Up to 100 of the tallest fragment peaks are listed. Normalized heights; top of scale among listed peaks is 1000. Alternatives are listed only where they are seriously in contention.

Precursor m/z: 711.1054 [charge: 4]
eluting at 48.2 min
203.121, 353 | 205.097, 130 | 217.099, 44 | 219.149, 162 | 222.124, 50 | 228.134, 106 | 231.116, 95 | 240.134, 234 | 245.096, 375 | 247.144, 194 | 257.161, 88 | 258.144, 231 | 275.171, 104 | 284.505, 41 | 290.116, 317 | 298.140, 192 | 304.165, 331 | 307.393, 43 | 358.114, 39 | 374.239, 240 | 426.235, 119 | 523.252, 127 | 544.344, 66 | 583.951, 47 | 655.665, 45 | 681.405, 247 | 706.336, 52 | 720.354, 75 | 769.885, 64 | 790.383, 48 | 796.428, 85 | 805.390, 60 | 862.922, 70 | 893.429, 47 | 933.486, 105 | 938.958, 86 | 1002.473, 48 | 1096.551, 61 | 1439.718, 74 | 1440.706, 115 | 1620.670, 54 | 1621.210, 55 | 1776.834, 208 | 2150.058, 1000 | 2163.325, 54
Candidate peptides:
- SAMVFGVPAEKDAVGSQAYHDHGIVQK	highly likely, 90%
Backbone bonds with an ion: 12 of 26
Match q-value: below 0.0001
Precursor neutral mass: 2840.392 Da
Assigned peaks: 2150.058 y20, 203.121 int. MV-CO, 304.165 int. VFG, 290.116 b3, 681.405 y6, 374.239 y3, 258.144 y2-NH3, 247.144 int. VF, 298.140 int. PAE, 219.149 int. VF-CO, 205.097 int. FG, 426.235 int. PAEK, 228.134 int. VQ, 933.486 y8, 275.171 y2, 231.116 int. MV, 257.161 y2-H2O, 796.428 y7, 720.354 y13^2+, 862.922 y16^2+, 544.344 y5, 769.885 y14^2+, 1096.551 y9

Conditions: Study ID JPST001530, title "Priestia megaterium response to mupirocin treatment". The sample was taken from Priestia megaterium NBRC 15308 = ATCC 14581. Conditions of this sample: strain: NBRC 15308 (ATCC 14581). The protease here was trypsin. Measurements were performed with Q Exactive as the instrument.